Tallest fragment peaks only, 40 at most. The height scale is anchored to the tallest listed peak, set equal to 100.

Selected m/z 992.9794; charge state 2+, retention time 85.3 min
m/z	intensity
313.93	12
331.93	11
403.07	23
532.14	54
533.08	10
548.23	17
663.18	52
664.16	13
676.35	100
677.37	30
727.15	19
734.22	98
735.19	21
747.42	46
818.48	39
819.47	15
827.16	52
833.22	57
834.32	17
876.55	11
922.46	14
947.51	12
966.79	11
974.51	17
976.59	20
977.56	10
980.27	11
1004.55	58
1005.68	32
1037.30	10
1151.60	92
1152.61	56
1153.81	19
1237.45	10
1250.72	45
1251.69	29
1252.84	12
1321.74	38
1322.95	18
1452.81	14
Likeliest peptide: [Carbamyl]-SSDAEMAVFGEAAPYLRK
Match confidence: 0.85
Chemical formula: C86H133N23O29S
Calculated monoisotopic mass: 1983.9360 Da
Mass error: +4.1 ppm
Intensity explained: 57%
Backbone bonds with an ion: 10 of 17
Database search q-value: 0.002
Neutral mass: 1983.944 Da
Peak assignments: y(5)+ (676.35) | y(5)+ 13C (677.37) | y(13)++ (727.15) | y(6)+ (747.42) | y(7)+ (818.48) | y(7)+ 13C (819.47) | y(15)++ (827.16) | b(8)+ (834.32) | y(8)+ (947.51) | y(9)+ (1004.55) | y(9)+ 13C (1005.68) | y(10)+ (1151.60) | y(10)+ 13C (1152.61) | y(11)+ (1250.72) | y(11)+ 13C (1251.69) | y(12)+ (1321.74) | y(13)+ (1452.81)

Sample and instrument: The sample derives from Mus musculus. The proteins had been digested by trypsin. Acquisition details: instrument LTQ Orbitrap Elite, fragmentation CID. Low-resolution MS/MS; allow 0.5 m/z on fragment masses.